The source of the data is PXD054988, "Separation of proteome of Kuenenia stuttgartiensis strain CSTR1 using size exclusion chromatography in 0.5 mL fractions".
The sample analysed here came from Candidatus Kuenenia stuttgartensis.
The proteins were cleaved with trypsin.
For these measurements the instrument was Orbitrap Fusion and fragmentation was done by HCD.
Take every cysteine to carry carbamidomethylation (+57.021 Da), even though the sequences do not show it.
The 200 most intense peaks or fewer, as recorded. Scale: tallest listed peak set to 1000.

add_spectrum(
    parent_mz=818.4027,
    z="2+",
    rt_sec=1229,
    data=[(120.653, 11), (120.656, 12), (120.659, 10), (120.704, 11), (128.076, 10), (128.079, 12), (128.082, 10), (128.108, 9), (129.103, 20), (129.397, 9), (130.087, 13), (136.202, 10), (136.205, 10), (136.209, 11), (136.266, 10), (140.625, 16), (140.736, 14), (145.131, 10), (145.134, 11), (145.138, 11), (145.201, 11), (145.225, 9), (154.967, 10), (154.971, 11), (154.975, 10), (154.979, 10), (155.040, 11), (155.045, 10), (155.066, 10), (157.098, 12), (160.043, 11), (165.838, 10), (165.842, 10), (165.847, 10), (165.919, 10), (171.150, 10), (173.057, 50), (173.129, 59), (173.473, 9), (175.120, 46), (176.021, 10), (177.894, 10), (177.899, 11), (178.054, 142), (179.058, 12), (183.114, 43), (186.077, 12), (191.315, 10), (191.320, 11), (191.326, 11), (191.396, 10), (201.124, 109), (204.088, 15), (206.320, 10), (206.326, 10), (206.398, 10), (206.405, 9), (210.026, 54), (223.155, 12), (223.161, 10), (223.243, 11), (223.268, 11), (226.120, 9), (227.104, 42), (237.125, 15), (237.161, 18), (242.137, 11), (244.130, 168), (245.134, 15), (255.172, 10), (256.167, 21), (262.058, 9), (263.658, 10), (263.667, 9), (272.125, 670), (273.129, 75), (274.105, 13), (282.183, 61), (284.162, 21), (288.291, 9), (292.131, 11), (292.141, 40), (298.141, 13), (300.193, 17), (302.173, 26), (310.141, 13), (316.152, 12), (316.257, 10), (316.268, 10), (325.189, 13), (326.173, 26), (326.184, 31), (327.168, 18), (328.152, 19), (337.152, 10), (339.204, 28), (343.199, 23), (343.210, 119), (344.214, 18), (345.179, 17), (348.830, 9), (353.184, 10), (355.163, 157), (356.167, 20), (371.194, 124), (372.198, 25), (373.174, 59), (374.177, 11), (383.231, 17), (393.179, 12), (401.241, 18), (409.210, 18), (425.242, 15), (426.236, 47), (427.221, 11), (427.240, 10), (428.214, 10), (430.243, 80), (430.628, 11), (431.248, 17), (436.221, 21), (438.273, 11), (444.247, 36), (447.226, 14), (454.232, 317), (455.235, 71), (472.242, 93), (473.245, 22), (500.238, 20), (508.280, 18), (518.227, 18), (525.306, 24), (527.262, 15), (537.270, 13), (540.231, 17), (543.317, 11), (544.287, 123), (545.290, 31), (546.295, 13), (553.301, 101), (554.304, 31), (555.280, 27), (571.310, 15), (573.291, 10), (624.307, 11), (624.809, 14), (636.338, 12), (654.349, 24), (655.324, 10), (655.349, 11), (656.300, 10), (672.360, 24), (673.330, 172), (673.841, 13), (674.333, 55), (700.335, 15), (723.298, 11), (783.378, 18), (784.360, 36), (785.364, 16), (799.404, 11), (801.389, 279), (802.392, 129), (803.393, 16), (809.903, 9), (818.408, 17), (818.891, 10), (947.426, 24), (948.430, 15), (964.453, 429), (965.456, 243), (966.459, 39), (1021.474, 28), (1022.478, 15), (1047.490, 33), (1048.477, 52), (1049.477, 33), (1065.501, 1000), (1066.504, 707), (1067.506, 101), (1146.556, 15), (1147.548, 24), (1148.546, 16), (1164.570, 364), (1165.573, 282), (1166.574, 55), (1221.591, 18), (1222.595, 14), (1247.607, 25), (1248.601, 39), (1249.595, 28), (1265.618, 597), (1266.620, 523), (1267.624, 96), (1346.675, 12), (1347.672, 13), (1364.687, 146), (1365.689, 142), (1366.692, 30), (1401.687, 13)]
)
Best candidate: DGVVTVTYQENSPAR 99%
Mods: none; Formula: C69H110N20O26; Theoretical neutral mass: 1634.7900 Da; Cleavages seen: 12 of 14; Protein's organism: Kuenenia stuttgartiensis; Stretches of unproven order: D1-G2, P13-A14
Peak assignments: 129.103 int(GV-CO) | 155.045 b2-H2O | 157.098 int(GV) | 173.057 b2 | 173.129 int(VT-CO) | 175.120 y1 | 183.114 int(VT-H2O) | 201.124 int(VT) | 244.130 a3 | 245.134 a3 iso1 | 256.167 int(GVV) | 272.125 b3 | 273.129 b3 iso1 | 282.183 int(VVT-H2O) | 284.162 int(TVT-H2O) | 292.131 int(YQ) | 300.193 int(VVT) | 302.173 int(TVT) | 326.184 y3-NH3 | 343.199 a4 | 343.210 y3 | 344.214 y3 iso1 | 353.184 b4-H2O | 371.194 b4 | 372.198 b4 iso1 | 393.179 int(TYQ) | 401.241 int(VTVT) | 430.243 y4 | 431.248 y4 iso1 | 444.247 a5 | 454.232 b5-H2O | 455.235 b5-H2O iso1 | 472.242 b5 | 473.245 b5 iso1 | 527.262 y5-NH3 | 543.317 a6 | 544.287 y5 | 545.290 y5 iso1 | 546.295 y5 iso2 | 553.301 b6-H2O | 554.304 b6-H2O iso1 | 571.310 b6 | 624.307 y11-H2O++ | 624.809 y11-H2O++ iso1 | 654.349 b7-H2O | 655.324 y6-H2O | 655.349 b7-H2O iso1 | 656.300 y6-NH3 | 672.360 b7 | 673.330 y6 | 673.841 y12-H2O++ | 674.333 y6 iso1 | 783.378 y7-H2O | 784.360 y7-NH3 | 785.364 y7-NH3 iso1 | 801.389 y7 | 802.392 y7 iso1 | 803.393 y7 iso2 | 818.408 parent++ | 947.426 y8-NH3 | 948.430 y8-NH3 iso1 | 964.453 y8 | 965.456 y8 iso1 | 966.459 y8 iso2 | 1047.490 y9-H2O | 1048.477 y9-NH3 | 1049.477 y9-NH3 iso1 | 1065.501 y9 | 1066.504 y9 iso1 | 1067.506 y9 iso2 | 1146.556 y10-H2O | 1147.548 y10-NH3 | 1148.546 y10-NH3 iso1 | 1164.570 y10 | 1165.573 y10 iso1 | 1166.574 y10 iso2 | 1247.607 y11-H2O | 1248.601 y11-NH3 | 1249.595 y11-NH3 iso1 | 1265.618 y11 | 1266.620 y11 iso1 | 1267.624 y11 iso2 | 1346.675 y12-H2O | 1347.672 y12-NH3 | 1364.687 y12 | 1365.689 y12 iso1 | 1366.692 y12 iso2